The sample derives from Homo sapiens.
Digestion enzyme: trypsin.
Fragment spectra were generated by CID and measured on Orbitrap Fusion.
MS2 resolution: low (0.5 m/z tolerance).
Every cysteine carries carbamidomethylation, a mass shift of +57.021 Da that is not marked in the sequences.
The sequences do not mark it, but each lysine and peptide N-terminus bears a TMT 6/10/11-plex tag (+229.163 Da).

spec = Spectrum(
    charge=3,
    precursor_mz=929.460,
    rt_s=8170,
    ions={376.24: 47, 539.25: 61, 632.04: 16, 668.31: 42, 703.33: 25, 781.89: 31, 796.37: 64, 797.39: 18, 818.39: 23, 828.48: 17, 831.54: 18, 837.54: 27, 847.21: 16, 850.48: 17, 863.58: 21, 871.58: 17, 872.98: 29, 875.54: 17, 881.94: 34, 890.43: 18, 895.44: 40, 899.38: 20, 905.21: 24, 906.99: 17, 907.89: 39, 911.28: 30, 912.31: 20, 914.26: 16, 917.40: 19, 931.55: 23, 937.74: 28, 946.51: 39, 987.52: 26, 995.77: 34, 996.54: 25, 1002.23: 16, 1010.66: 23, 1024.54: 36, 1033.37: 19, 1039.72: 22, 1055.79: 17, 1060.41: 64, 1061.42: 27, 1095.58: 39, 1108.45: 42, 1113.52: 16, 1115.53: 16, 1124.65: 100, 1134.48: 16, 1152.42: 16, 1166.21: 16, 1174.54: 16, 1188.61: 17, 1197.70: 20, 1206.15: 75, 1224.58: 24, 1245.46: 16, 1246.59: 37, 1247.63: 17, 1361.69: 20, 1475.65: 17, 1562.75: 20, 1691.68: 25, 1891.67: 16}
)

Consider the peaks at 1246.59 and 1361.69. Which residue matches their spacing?
Between the peaks lies a gap of 115.10, matching aspartate (D), for which the residue mass is 115.03.

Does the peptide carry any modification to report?
No reportable modification.

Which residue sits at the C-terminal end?
K (lysine).

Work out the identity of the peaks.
{"y(1)": 376.24, "y(2)": 539.25, "y(3)": 668.31, "b(5)": 703.33, "b(12)²⁺": 781.89, "y(4)": 796.37, "y(4) isotope": 797.39, "b(6)": 818.39, "b(13)-H2O²⁺": 837.54, "b(14)-H2O²⁺": 872.98, "b(14)²⁺": 881.94, "y(5)": 895.44, "b(7)": 931.55, "b(15)²⁺": 946.51, "b(16)²⁺": 995.77, "y(6)": 1024.54, "y(15)-H2O²⁺": 1033.37, "b(8) or b(17)²⁺": 1060.41, "y(7)": 1095.58, "b(18)-H2O²⁺": 1115.53, "b(18)²⁺": 1124.65, "b(19)²⁺": 1206.15, "y(8)": 1224.58, "b(9)": 1246.59, "b(9) isotope": 1247.63, "b(10)": 1361.69, "b(11)": 1475.65, "b(12)": 1562.75, "b(13)": 1691.68, "b(15)": 1891.67}

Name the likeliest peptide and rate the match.
TATSLDLEWDNSEAEVQEYK
Estimated probability: 0.99

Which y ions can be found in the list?
y1, y2, y3, y4, y5, y6, y7 and y8.